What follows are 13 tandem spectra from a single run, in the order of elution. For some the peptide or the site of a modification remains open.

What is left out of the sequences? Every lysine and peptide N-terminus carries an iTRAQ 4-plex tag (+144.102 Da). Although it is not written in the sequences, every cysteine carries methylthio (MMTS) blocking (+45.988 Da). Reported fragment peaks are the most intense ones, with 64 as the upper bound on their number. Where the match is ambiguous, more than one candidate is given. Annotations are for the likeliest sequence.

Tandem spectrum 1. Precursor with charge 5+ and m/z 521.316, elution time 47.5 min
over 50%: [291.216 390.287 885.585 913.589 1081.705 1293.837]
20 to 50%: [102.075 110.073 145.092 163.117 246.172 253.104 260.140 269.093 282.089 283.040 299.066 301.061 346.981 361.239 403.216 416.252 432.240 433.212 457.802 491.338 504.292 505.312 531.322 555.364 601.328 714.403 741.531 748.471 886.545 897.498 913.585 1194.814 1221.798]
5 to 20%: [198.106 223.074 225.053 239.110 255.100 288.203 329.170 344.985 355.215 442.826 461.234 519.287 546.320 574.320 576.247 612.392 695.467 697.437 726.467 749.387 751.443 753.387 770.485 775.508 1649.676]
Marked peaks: y1 +K at 291.216, y2 +V at 390.287, y3 +T at 491.338, y3²⁺ at 246.172, b4 at 913.589, b6²⁺ +PV at 555.364, b8 +IA at 1293.837, H immonium at 110.073
Interpretation: SKKHPVIAVTGSSGAGTTTVK
Estimated confidence: probable, 90%
Chemical formula: C103[13C]12H200N30[15N]4O33
Theoretical neutral mass: 2601.5301 Da
Matched intensity: 25%
From protein: Phosphoribulokinase (DN052_05595, A0A2W1KUC0)
Location: 2-22
Residues whose order the peaks leave open: S1-H4, P5-V6, I7-A8, V9-T18

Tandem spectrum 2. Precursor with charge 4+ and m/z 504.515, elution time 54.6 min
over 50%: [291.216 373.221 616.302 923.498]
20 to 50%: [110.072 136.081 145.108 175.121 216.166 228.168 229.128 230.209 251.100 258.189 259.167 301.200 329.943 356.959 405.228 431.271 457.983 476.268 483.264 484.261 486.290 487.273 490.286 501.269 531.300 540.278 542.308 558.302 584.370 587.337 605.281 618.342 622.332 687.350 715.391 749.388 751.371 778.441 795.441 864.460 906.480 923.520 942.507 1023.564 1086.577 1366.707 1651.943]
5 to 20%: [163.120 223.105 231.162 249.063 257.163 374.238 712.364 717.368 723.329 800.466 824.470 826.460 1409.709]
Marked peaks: y1 +R at 175.121, y3 +HK at 584.370, y5 +NQ at 826.460, y6 +P at 923.520, y7 +Y at 1086.577, b1 +L at 258.189, b2 +D at 373.221, b3 +Q at 501.269, b4 +D at 616.302, y5-NH3²⁺ at 405.228, y6-NH3 at 906.480, y11-NH3²⁺ at 749.388, b3-H2O at 483.264, b3-NH3 at 484.261, H immonium at 110.072, intact tag at 145.108
Interpretation: LDQDVVDYPNQHKR
Estimated confidence: secure, 99%
Chemical formula: C82[13C]6H139N25[15N]2O27
Theoretical neutral mass: 2014.0476 Da
Matched intensity: 30%
Residues whose order the peaks leave open: V5-D7, N10-Q11, H12-K13

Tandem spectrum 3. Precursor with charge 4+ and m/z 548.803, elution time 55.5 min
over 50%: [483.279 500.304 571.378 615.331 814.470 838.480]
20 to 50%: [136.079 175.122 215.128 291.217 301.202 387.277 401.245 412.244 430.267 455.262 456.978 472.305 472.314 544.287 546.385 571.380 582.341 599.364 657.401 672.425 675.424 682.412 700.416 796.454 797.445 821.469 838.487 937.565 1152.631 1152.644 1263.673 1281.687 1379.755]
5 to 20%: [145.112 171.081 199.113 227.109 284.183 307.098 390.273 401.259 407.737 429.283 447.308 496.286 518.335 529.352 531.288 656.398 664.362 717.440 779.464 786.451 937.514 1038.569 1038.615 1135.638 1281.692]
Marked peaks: y1 +R at 175.122, y2 +K at 447.308, y3 +V at 546.385, y4 +E at 675.424, y5 +Y at 838.487, y6 +V at 937.565, y7 +T at 1038.615, y8 +N at 1152.644, y9 +E at 1281.692, b3 +RQA at 500.304, b4 +V at 599.364, b5 +T at 700.416, b6 +N at 814.470, b6²⁺ at 407.737, y3-NH3 at 529.352, y5-NH3 at 821.469, y8-NH3 at 1135.638, y9-H2O at 1263.673, y15-H2O²⁺ at 937.514, b2-NH3 at 412.244, b3-NH3 at 483.279, b4-NH3 at 582.341, b5-H2O at 682.412, b6-H2O at 796.454, b6-NH3 at 797.445, a3 at 472.314, a4 at 571.378, a5 at 672.425
Interpretation: RQAVTNPENTVYEVKR
Estimated confidence: secure, 99%
Chemical formula: C89[13C]6H158N28[15N]2O29
Theoretical neutral mass: 2191.1953 Da
Matched intensity: 50%
From protein: Chaperone protein DnaK (dnaK, B5ENA3)
Location: 56-71
Residues whose order the peaks leave open: R1-A3

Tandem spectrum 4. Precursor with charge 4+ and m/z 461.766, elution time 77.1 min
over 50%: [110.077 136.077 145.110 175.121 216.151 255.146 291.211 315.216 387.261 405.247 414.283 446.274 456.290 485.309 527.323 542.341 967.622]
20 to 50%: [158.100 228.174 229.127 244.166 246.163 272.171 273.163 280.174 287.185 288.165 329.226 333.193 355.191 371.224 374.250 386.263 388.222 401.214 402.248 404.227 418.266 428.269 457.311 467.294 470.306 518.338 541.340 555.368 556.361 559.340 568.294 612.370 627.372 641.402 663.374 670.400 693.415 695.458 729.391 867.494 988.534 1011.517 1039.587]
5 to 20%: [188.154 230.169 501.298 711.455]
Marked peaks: y1 +K at 291.211, y2 +N at 405.247, y3 +L at 518.338, y6²⁺ +SVV at 402.248, b1 +Q at 273.163, b3 +IV at 485.309, b4 +A at 556.361, b5 +N at 670.400, y2-NH3 at 388.222
Interpretation: QIVANAGGEGSVVLNK
Estimated confidence: probable, 90%
Chemical formula: C74[13C]6H138N22[15N]2O25
Theoretical neutral mass: 1843.0407 Da
Matched intensity: 15%
From protein: Chaperonin GroEL (groEL, B5EN19)
Location: 453-468
Residues whose order the peaks leave open: I2-V3, A6-G10, S11-V13

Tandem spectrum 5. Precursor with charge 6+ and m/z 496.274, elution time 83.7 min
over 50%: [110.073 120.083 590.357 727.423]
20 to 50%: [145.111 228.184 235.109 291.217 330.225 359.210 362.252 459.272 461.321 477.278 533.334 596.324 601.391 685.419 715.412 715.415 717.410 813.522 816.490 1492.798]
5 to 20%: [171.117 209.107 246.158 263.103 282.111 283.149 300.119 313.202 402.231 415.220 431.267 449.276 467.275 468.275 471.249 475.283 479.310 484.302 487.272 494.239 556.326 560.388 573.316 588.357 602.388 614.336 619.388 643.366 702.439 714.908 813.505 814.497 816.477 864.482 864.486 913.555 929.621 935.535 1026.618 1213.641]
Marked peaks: y3 +KEL at 533.334, y4 +G at 590.357, y5 +H at 727.423, y6 +H at 864.482, y7 +A at 935.535, b4 at 602.388, b11 at 1492.798, internal GKE at 459.272, internal HGKE at 596.324, H immonium at 110.073, F immonium at 120.083, intact tag at 145.111
Interpretation: GKAGM(ox)KPTSEGVADFLAHHGKEL
Estimated confidence: probable, 90%
Chemical formula: C120[13C]12H214N34[15N]4O37S
Theoretical neutral mass: 2971.6037 Da
Matched intensity: 33%
Residues whose order the peaks leave open: G1-G4, M5-G11, V12-L16, K21-L23
Likely interfering peptide: AKGGDVPLPSDVVVAK (4+, m/z 496.80): y1 at 291.217, y2 at 362.252, y3 at 461.321, y4 at 560.388, b5 at 717.410, b6 at 816.477, b8 at 1026.618

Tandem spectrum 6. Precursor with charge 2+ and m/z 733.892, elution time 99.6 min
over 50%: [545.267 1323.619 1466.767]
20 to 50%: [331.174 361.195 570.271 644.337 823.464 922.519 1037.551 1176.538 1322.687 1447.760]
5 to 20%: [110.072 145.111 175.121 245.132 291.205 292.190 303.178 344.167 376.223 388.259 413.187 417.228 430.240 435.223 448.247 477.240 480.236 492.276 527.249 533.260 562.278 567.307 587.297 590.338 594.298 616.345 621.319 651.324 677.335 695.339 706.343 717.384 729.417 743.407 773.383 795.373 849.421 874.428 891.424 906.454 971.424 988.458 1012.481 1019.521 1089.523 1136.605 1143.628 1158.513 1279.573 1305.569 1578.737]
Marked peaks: y1 +R at 175.121, y4 +VSS at 448.247, y7 +VYL at 823.464, y8 +V at 922.519, y9 +D at 1037.551, b2 +GE at 331.174, b3 +V at 430.240, b4 +D at 545.267, b5 +V at 644.337, b6 +V at 743.407, b7 +Y at 906.454, b4-H2O at 527.249, a2 at 303.178, a5 at 616.345, internal VYL at 376.223
Interpretation: GEVDVVYLVSSR
Estimated confidence: secure, 99%
Chemical formula: C62[13C]3H107N16[15N]O21
Theoretical neutral mass: 1465.7898 Da
Matched intensity: 31%
From protein: ATP synthase gamma chain (atpG, B5ER43)
Location: 163-174
Residues whose order the peaks leave open: G1-E2, V9-S11

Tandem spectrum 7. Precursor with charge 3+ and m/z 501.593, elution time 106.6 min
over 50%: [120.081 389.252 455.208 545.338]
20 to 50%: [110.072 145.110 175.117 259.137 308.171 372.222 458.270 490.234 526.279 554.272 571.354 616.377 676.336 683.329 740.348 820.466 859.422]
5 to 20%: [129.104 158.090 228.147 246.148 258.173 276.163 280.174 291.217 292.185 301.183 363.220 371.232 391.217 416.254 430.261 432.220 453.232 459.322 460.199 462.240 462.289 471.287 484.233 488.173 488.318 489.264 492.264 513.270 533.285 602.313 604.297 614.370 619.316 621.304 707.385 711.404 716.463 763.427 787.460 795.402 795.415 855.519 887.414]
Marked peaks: y1 +R at 175.117, y2 +T at 276.163, y3 +L at 389.252, y4 +V at 488.318, y5 +G at 545.338, y6 +A at 616.377, y8 +GF at 820.466, b1 +Y at 308.171, b2 +M(ox) at 455.208, b3 +V at 554.272, b4 +E at 683.329, b5 +G at 740.348, b6 +F at 887.414, y1-NH3 at 158.090, y2-NH3 at 259.137, y3-NH3 at 372.222, y4-NH3 at 471.287, b4-CH4SO at 619.316, a1 at 280.174, a3 at 526.279, F immonium at 120.081, intact tag at 145.110
Interpretation: YM(ox)VEGFAGVLTR
Estimated confidence: secure, 99%
Chemical formula: C65[13C]3H107N16[15N]O19S
Theoretical neutral mass: 1501.7721 Da
Matched intensity: 55%
From protein: Adenosylhomocysteinase (ahcY, A0A2W1K676)
Location: 433-444
Residues whose order the peaks leave open: none

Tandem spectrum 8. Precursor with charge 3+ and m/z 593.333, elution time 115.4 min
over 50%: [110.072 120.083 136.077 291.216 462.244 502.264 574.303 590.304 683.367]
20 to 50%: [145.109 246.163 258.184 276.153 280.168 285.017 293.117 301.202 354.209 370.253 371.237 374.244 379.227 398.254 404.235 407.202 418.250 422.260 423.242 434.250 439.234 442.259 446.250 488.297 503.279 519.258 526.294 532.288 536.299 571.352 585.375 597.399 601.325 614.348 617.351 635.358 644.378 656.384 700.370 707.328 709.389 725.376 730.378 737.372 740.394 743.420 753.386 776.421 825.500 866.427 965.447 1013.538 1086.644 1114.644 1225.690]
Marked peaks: y3 +PVR at 371.237, y5 +II at 597.399, b4 at 571.352, y3-NH3 at 354.209, H immonium at 110.072, intact tag at 145.109
Interpretation: ILAETGSHLDIIPVR
Estimated confidence: uncertain, 55%
Not ruled out: DVLLDAGRSATGWK isolated at M+1, outside chance, 5%

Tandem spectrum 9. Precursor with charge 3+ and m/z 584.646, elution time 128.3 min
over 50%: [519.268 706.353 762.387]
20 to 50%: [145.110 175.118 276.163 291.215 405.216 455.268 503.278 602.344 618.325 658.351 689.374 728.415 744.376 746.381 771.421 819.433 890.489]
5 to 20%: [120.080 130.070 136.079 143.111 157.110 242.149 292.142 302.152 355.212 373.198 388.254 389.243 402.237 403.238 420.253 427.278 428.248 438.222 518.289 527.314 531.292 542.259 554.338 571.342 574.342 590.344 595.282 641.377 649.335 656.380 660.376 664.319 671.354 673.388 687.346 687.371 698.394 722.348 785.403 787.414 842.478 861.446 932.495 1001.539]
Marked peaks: y1 +R at 175.118, y2 +T at 276.163, y3 +E at 405.216, y4 +I at 518.289, y5 +M at 649.335, y6 +G at 706.353, y7 +L at 819.433, y8 +A at 890.489, b1 +M(ox) at 292.142, b3 +IN at 519.268, b4 +V at 618.325, b6 +SG at 762.387, b7 +V at 861.446, b8 +A at 932.495, b3-CH4SO at 455.268, b4-CH4SO at 554.338, b5-H2O at 687.371, b6-CH4SO at 698.394, b6-H2O at 744.376, a4 at 590.344, internal ALG at 242.149, internal LGM at 302.152, intact tag at 145.110
Interpretation: M(ox)INVSGVALGMIETR isolated at M+1
Estimated confidence: probable, 90%
Chemical formula: C71[13C]3H131N20[15N]O23S2
Theoretical neutral mass: 1749.9239 Da
Matched intensity: 51%
Residues whose order the peaks leave open: I2-N3, S5-G6

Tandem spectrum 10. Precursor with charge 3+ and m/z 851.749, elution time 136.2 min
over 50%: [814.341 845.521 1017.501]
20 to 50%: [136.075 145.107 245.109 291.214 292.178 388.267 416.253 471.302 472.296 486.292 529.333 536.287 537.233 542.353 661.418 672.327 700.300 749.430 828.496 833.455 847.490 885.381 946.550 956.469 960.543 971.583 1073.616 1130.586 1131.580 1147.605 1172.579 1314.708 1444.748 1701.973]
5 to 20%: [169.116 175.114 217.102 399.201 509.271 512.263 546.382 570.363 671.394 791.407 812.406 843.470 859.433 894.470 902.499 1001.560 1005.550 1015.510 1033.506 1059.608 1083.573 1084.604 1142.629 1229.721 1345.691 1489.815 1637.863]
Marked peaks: y1 +K at 291.214, y3 +RV at 546.382, y4 +D at 661.418, y6 +GD at 833.455, y7 +I at 946.550, y8 +L at 1059.608, y19²⁺ at 1131.580, b1 +F at 292.178, y11-CH4SO at 1314.708, intact tag at 145.107
Interpretation: FPFPVNVDDGDM(ox)LIGDDRVK
Estimated confidence: probable, 90%
Chemical formula: C108[13C]6H177N27[15N]2O35S
Theoretical neutral mass: 2552.2825 Da
Matched intensity: 17%
From protein: Type I glyceraldehyde-3-phosphate dehydrogenase (gap, A0A2W1KLT3)
Location: 57-76
Residues whose order the peaks leave open: P2-M12, G15-D16, R18-V19

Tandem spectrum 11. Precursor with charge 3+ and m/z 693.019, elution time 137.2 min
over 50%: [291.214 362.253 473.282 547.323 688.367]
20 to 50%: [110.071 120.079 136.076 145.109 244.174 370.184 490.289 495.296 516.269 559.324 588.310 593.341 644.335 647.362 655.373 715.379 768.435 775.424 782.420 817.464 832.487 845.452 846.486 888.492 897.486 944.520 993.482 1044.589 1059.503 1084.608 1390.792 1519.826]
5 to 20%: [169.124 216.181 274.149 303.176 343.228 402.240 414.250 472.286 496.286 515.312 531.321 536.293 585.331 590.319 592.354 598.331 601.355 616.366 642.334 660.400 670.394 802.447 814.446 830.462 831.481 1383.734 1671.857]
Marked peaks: y5 at 647.362, y7 +GI at 817.464, y8 +A at 888.492, y10 +PV at 1084.608, b1 +E at 274.149, b3 +IE at 516.269, b4 +Q at 644.335, b5 +A at 715.379, b7 +YD at 993.482, F immonium at 120.079, Y immonium at 136.076, intact tag at 145.109
Interpretation: EIEQAYDPVAGIFLPDR
Estimated confidence: secure, 99%
Chemical formula: C92[13C]3H145N22[15N]O29
Theoretical neutral mass: 2076.0650 Da
Matched intensity: 20%
From protein: Methionine--tRNA ligase (metG, B5ENA8)
Location: 121-137
Residues whose order the peaks leave open: I2-E3, Y6-D7, P8-V9, G11-I12, F13-R17

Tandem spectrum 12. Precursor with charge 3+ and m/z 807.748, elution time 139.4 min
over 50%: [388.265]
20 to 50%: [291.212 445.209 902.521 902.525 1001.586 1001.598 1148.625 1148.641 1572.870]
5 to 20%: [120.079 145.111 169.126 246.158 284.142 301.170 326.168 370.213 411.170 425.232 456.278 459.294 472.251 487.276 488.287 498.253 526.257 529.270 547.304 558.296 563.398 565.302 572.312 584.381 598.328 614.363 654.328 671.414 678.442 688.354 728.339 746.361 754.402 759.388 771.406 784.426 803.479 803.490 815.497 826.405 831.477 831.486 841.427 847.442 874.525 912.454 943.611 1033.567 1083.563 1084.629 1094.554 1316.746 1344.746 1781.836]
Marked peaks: y2 +AR at 246.158, y4 +EI at 488.287, y6 +AE at 688.354, y7 +A at 759.388, y13²⁺ at 746.361, b3 +GQD at 445.209, b4 +I at 558.296, b7-H2O at 841.427, b8-H2O at 912.454, F immonium at 120.079
Interpretation: GQDIAETAFQTNLEAAEEIAR
Estimated confidence: probable, 90%
Chemical formula: C100[13C]3H165N28[15N]O38
Theoretical neutral mass: 2420.1941 Da
Matched intensity: 12%
Residues whose order the peaks leave open: G1-D3, A5-A8, F9-E14, A16-E17, E18-I19, A20-R21

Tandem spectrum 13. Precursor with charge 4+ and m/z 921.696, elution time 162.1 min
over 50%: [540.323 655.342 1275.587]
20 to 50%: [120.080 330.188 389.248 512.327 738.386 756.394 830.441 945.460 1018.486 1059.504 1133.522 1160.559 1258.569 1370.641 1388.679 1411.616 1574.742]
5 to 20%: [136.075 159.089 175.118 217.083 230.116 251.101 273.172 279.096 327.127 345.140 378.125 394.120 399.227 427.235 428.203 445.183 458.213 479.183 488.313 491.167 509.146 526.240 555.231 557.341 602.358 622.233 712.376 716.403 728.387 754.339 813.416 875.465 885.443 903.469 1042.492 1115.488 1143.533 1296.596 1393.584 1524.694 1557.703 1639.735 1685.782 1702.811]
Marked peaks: y1 +R at 175.118, y3 +TI at 389.248, y4 +V at 488.313, y5 +N at 602.358, y6 +N at 716.403, y7 +N at 830.441, y8 +D at 945.460, y9 +N at 1059.504, y10 +T at 1160.559, y11 +D at 1275.587, y12 +L at 1388.679, y13 +W at 1574.742, y14 +Q at 1702.811, b2 +AG at 273.172, b3 +G at 330.188, b4 +P at 427.235, b5 +I at 540.323, b6 +D at 655.342, b7 +T at 756.394, b8 +F at 903.469, b9 +D at 1018.486, b10 +D at 1133.522, b11 +Y at 1296.596, b12 +D at 1411.616, b13 +L at 1524.694, b14 +D at 1639.735, y7-NH3 at 813.416, y9-NH3 at 1042.492, y10-NH3 at 1143.533, y11-NH3 at 1258.569, y12-H2O at 1370.641, y13-NH3 at 1557.703, y14-NH3 at 1685.782, b7-H2O at 738.386, b8-H2O at 885.443, b10-H2O at 1115.488, b12-H2O at 1393.584, a5 at 512.327, a8 at 875.465, internal DT at 217.083, internal DY-CO at 251.101, internal DY at 279.096, internal DTQ-H2O at 327.127, internal DTQ at 345.140, internal FDD at 378.125, internal DDY at 394.120, internal DDYD at 509.146, F immonium at 120.080, Y immonium at 136.075, W immonium at 159.089
Interpretation: AGGPIDTFDDYDLDTQLQWLDTNDNNNVTIR
Estimated confidence: probable, 90%
Chemical formula: C156[13C]3H239N42[15N]O58
Theoretical neutral mass: 3682.7145 Da
Matched intensity: 90%
Residues whose order the peaks leave open: A1-G2, T15-L17, T29-I30

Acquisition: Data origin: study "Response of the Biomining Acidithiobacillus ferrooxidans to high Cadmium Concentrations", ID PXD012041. Source species: Acidithiobacillus ferrooxidans ATCC 53993. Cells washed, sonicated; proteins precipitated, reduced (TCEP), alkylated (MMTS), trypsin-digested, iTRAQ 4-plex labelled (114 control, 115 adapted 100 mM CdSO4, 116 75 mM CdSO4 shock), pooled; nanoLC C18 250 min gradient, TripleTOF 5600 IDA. Sample details: strain: ATCC 53993; material: cells; itraq mix: control (114), adapted to 100 mM CdSO4 (115), 60 min shock in 75 mM CdSO4 (116). Proteolysis: trypsin. These spectra were measured on TripleTOF 5600.